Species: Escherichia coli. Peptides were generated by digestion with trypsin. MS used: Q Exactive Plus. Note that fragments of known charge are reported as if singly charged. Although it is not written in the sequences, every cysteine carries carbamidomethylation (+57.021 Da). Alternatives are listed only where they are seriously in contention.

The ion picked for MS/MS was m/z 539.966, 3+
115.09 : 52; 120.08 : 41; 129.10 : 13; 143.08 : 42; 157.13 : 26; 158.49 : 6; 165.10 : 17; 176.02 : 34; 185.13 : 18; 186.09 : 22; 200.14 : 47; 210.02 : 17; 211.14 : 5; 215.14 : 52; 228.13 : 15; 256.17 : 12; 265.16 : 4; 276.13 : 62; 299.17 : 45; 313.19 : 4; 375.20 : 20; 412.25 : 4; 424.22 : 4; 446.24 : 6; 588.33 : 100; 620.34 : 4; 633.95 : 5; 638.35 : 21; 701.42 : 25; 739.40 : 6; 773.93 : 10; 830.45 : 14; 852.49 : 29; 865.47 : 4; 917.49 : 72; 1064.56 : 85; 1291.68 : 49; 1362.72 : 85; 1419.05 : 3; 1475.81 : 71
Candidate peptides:
- AALANLFSELPSKEK | low, 60%
- AALANIFSELPSKEK | very low, 35%
Leucine and isoleucine cannot be told apart here.
Precursor neutral mass: 1616.876 Da
Ions assigned for the first candidate:
588.33 → y5
1064.56 → y9
1362.72 → y12
917.49 → y8
1475.81 → y13
115.09 → a2
1291.68 → y11
200.14 → internal NL-28
299.17 → internal LAN
143.08 → b2
120.08 → immonium F
157.13 → internal AL-28
701.42 → y6
186.09 → internal AN
375.20 → internal NLF
185.13 → internal AL
228.13 → internal NL
830.45 → y7
129.10 → y1-18
256.17 → b3
773.93 → y14^2
446.24 → internal ANLF
211.14 → internal LP
313.19 → internal PSK
424.22 → b5-17
412.25 → internal LANL